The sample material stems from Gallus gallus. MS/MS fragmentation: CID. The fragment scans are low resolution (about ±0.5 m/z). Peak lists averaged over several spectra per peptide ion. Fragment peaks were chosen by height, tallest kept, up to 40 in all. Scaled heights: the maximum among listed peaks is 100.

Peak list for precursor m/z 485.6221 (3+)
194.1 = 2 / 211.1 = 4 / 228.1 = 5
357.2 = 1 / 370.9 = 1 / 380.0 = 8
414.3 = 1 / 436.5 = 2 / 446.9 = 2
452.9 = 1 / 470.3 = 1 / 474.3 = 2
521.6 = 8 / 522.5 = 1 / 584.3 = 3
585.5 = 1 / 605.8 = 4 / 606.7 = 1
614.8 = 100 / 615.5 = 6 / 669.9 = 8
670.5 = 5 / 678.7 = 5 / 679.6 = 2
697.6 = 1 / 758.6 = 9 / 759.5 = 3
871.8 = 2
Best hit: VQWGIIPSWIKK, probability 0.90
Modifications: none
Elemental formula: C72H111N17O15
Bonds covered: 5 of 11
Organism: Gallus gallus
Peaks accounted for: 211.1 [b2-NH3], 228.1 [b2], 380.0 [y6^2+], 521.6 [y9^2+], 584.3 [b5], 614.8 [y10^2+], 678.7 [y11^2+], 758.6 [y6], 759.5 [y6 isotope]